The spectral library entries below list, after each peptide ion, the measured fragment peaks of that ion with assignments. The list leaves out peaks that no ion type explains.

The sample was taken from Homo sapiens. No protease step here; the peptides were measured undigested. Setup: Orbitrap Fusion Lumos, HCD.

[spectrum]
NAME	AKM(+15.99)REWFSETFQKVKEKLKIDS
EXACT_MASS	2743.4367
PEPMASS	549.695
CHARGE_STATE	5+
m/z=120.081, I=100 <F immonium>
m/z=159.092, I=14 <W immonium>
m/z=200.140, I=11 <b2>
m/z=203.066, I=6 <y2-H2O>
m/z=221.076, I=8 <y2>
m/z=462.257, I=11 <y4>
m/z=483.233, I=7 <b7(2+)>
m/z=488.292, I=8 <y12(3+)>
m/z=521.979, I=9 <y13(3+)>
m/z=522.312, I=14 <y13(3+) 13C>
m/z=526.752, I=6 <b8(2+)>
m/z=530.324, I=11 <y9(2+)>
m/z=535.487, I=7 <y21(5+)>
m/z=535.688, I=15 <y21(5+) 13C>
m/z=535.889, I=11 <y21(5+) 13C2>
m/z=536.087, I=7 <y21(5+) 13C3>
m/z=536.894, I=12 <precursor-CH4SO(5+)>
m/z=537.095, I=29 <precursor-CH4SO(5+) 13C>
m/z=537.296, I=25 <precursor-CH4SO(5+) 13C2>
m/z=537.496, I=19 <precursor-CH4SO(5+) 13C3>
m/z=546.093, I=21 <precursor-H2O(5+)>
m/z=546.293, I=35 <precursor-NH3(5+)>
m/z=546.492, I=42 <precursor-NH3(5+) 13C>
m/z=546.693, I=38 <precursor-NH3(5+) 13C2>
m/z=546.893, I=17 <precursor-NH3(5+) 13C3>
m/z=575.341, I=9 <y5>
m/z=591.272, I=19 <b9(2+)>
m/z=594.000, I=6 <y15(3+)>
m/z=594.376, I=22 <y10(2+)>
m/z=641.797, I=21 <b10(2+)>
m/z=643.025, I=8 <y16(3+)>
m/z=649.893, I=21 <y11-NH3(2+)>
m/z=658.403, I=17 <y11(2+)>
m/z=731.936, I=12 <y12(2+)>
m/z=732.440, I=17 <y12(2+) 13C>
m/z=782.459, I=16 <y13(2+)>
m/z=832.476, I=6 <y7>
m/z=846.984, I=8 <y14(2+)>
m/z=890.501, I=12 <y15(2+)>
Confidence in the match: 95%